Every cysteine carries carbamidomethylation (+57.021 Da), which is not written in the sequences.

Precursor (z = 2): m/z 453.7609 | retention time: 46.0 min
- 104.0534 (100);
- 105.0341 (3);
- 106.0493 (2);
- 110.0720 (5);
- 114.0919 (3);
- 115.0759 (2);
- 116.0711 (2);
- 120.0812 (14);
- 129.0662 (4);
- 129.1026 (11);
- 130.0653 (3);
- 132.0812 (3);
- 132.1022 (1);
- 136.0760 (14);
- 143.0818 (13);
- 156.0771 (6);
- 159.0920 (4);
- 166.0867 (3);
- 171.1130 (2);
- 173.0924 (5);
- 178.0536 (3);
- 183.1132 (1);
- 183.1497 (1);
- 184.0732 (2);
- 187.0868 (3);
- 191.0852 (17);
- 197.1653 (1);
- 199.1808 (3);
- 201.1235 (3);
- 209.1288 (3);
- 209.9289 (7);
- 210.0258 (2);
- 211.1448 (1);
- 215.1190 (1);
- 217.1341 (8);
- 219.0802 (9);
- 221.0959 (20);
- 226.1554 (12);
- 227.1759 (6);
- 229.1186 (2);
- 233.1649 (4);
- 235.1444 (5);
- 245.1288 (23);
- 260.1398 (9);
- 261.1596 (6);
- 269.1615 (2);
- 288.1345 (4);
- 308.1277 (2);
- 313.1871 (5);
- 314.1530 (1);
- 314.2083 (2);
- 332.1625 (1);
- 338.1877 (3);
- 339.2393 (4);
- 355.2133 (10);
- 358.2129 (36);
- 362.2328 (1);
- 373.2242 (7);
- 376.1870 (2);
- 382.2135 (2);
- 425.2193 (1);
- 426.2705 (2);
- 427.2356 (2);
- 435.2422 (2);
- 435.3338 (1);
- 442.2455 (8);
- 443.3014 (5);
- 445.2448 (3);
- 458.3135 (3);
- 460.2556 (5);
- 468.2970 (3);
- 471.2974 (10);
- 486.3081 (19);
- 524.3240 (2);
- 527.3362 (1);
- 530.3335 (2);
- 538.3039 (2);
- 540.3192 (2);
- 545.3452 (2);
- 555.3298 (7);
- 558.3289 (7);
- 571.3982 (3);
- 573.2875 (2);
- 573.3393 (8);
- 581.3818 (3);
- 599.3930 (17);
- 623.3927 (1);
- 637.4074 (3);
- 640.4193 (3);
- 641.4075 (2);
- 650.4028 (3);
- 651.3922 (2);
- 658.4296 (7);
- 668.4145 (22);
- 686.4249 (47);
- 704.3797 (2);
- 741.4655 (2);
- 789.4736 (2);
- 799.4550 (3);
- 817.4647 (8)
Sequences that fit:
1. KPFLLSMA: 99%
Mods: none
Elemental formula: C43H71N9O10S
Precursor error: +3.1 ppm
Share of listed intensity explained: 68%
Bond coverage: 6 of 7
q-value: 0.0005
Measured neutral mass: 905.507 Da
Termini: one end was not made by the enzyme
Order not fixed by the main ion series: K1-P2
Marked peaks:
| m/z | ion |
|---|---|
| 104.0534 | Imm-M |
| 120.0812 | Imm-F |
| 183.1132 | int LS-H2O |
| 191.0852 | int SM-CO |
| 199.1808 | int LL-CO |
| 201.1235 | int LS |
| 209.1288 | b2-NH3 |
| 217.1341 | int PF-CO |
| 219.0802 | int SM |
| 221.0959 | y2 |
| 226.1554 | b2 |
| 227.1759 | int LL |
| 233.1649 | int FL-CO |
| 235.1444 | b4-NH3^2 |
| 245.1288 | int PF |
| 261.1596 | int FL |
| 308.1277 | y3 |
| 314.1530 | int LSM-H2O |
| 314.2083 | int LLS |
| 332.1625 | int LSM |
| 355.2133 | b3-H2O |
| 358.2129 | int PFL |
| 373.2242 | b3 |
| 445.2448 | precursor-NH3^2 |
| 458.3135 | a4 |
| 468.2970 | b4-H2O |
| 471.2974 | int PFLL |
| 486.3081 | b4 |
| 558.3289 | int PFLLS |
| 571.3982 | a5 |
| 581.3818 | b5-H2O |
| 599.3930 | b5 |
| 658.4296 | a6 |
| 668.4145 | b6-H2O |
| 686.4249 | b6 |
| 789.4736 | a7 |
| 799.4550 | b7-H2O |
| 817.4647 | b7 |

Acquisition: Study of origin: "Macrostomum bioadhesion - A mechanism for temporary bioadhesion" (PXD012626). The material is from Macrostomum lignano. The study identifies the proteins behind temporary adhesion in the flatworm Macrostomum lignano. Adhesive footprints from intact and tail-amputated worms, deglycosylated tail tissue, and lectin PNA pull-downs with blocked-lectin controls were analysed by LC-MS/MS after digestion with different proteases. Recorded for this sample: strain: DV1; material: tail tissue; extract: deglycosylated. Protein digestion was performed with Lys-N. Recorded with HCD fragmentation (instrument: Q Exactive).